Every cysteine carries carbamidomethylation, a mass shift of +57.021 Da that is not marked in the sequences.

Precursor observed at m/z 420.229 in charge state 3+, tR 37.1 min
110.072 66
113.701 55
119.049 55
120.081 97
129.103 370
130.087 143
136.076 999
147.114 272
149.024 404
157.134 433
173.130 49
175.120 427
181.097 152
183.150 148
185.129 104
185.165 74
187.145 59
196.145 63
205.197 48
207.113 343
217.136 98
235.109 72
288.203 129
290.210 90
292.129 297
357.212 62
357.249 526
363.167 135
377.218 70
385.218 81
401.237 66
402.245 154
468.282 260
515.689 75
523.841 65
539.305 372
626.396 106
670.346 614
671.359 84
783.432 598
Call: IAYQLMHNIR
Match confidence: very high, 99%
Could also be: n/a
Modifications: none
Theoretical neutral mass: 1257.6652 Da
Matched intensity: 58%
Species: Homo sapiens
Precursor neutral mass: 1257.665 Da
Order not shown by the fragments: I1-A2, Y3-Q4
Fragment assignments: imm(H) = 110.072 | imm(Y) = 136.076 | a2 = 157.134 | y1 = 175.120 | b2 = 185.129 | internal-AY-CO = 207.113 | internal-AY = 235.109 | y2 = 288.203 | internal-YQ = 292.129 | internal-AYQ = 363.167 | y3-NH3 = 385.218 | y3 = 402.245 | y4 = 539.305 | y5 = 670.346 | y6 = 783.432

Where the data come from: The specimen is from Homo sapiens. Fragmented using HCD.